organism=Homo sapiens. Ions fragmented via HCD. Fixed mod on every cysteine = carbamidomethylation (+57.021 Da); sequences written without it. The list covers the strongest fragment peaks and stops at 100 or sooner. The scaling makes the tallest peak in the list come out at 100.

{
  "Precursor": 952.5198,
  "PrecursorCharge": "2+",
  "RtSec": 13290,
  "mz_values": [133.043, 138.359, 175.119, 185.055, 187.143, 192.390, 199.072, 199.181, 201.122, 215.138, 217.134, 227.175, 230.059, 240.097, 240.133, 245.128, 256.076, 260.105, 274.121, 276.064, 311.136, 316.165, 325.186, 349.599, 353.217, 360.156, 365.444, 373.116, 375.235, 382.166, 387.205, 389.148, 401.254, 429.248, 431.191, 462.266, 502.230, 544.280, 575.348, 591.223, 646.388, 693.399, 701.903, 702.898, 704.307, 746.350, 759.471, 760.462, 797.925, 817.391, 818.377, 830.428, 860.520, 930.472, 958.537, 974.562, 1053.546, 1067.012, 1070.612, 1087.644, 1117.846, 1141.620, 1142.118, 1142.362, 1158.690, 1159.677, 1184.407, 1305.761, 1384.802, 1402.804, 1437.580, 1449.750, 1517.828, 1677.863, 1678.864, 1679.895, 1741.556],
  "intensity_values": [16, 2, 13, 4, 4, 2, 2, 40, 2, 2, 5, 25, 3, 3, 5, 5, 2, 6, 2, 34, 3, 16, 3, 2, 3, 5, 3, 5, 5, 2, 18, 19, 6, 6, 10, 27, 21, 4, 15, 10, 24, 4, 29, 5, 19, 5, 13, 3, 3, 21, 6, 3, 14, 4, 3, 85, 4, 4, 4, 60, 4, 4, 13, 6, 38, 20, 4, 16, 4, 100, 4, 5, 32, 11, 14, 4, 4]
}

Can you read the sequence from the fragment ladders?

Precursor at m/z 952.5198 and 2+, hence neutral mass 1903.025 Da.

In the y series, reading runs from the C-terminus and begins at water plus a proton (19.018):
y1 175.119: +156.101 = R
y3 375.235: +200.116 = a gap that may be L/I + S, or T + V (this step gives no order)
y4 462.266: +87.031 = S
y5 575.348: +113.082 = L/I
y6 646.388: +71.040 = A
y7 759.471: +113.083 = L/I
y8 860.520: +101.049 = T
y9 974.562: +114.042 = N
y10 1087.644: +113.082 = L/I
y11 1158.690: +71.046 = A
y12 1305.761: +147.071 = F
y13 1402.804: +97.043 = P
y14 1517.828: +115.024 = D
y15 1677.863: +160.035 = C(+57.02)
MH+ - last y ion: 226.17 = perhaps L/I + L/I

b-ion ladder, read starting at the N-terminus, from a single proton (1.007):
b2 227.175: +226.168 = perhaps L/I + L/I
b3 387.205: +160.030 = C(+57.02)
b4 502.230: +115.025 = D
b6 746.350: +244.120 = a gap that may be F + P, or L/I + M (this step gives no order)
b7 817.391: +71.041 = A
b8 930.472: +113.081 = L/I

What the steps support is [226.168]CDPFALNTLALS[200.116]R; they leave the rest open. Leu and Ile weigh the same, so both are written L.

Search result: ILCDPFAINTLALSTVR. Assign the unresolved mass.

Gap 226.168 -> IL (226.168)
Gap 200.116 -> TV (200.116)
Total: 1903.024 Da calculated, 1903.025 Da from the precursor.

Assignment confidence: confident
Peak assignments:
133.043 → imm. C(cam)
175.119 → y1+
187.143 → int. TL-CO
199.181 → a2+
201.122 → int. LS
215.138 → int. TL
217.134 → int. PF-CO
227.175 → b2+
245.128 → int. PF
274.121 → int. LC
276.064 → int. CD
316.165 → int. PFA
360.156 → int. DPF
373.116 → int. CDP
375.235 → y3+
387.205 → b3+
389.148 → int. LCD
429.248 → int. PFAI
431.191 → int. DPFA
462.266 → y4+
502.230 → b4+
575.348 → y5+
646.388 → y6+
693.399 → y13-NH3++
701.903 → y13++
746.350 → b6+
759.471 → y7+
817.391 → b7+
830.428 → y15-H2O++
860.520 → y8+
930.472 → b8+
974.562 → y9+
1070.612 → y10-NH3+
1087.644 → y10+
1158.690 → y11+
1305.761 → y12+
1384.802 → y13-H2O+
1402.804 → y13+
1517.828 → y14+
1677.863 → y15+
1678.864 → y15+ isotope